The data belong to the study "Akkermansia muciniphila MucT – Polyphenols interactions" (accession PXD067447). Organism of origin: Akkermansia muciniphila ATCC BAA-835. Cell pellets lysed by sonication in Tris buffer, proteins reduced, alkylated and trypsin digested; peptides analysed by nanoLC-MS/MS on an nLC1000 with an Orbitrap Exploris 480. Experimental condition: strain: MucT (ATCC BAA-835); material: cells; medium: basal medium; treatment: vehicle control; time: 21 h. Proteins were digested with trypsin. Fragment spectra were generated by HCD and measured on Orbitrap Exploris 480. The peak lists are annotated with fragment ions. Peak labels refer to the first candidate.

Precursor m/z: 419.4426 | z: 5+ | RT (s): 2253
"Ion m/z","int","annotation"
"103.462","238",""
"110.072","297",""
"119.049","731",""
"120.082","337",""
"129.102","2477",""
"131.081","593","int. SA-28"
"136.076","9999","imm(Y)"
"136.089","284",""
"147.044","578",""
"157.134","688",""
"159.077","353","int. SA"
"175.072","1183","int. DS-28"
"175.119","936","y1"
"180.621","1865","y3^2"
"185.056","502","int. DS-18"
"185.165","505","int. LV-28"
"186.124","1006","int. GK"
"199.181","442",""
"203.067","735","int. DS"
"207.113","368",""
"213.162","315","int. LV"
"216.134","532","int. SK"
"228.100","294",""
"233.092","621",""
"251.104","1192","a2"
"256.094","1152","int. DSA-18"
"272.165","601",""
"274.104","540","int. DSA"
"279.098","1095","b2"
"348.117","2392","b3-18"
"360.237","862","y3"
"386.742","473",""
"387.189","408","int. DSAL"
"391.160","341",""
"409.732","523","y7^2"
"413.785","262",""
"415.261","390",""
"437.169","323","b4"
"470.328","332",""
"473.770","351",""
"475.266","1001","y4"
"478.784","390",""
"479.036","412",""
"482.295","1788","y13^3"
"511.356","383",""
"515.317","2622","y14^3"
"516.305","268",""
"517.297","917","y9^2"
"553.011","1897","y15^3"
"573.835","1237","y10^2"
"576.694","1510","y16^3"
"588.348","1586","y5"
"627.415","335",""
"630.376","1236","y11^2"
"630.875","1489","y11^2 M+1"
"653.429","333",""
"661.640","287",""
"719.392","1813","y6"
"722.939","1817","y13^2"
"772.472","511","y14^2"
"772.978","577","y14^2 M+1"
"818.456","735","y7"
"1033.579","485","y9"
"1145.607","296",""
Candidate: YDSALVGKLISKVMLDGKR [confident, 99%]
Modified residues: none
Formula: C93H161N25O27S
Calculated monoisotopic mass: 2092.1714 Da
Mass error: +2.5 ppm
Matched intensity: 79%
Protein's organism: Akkermansia muciniphila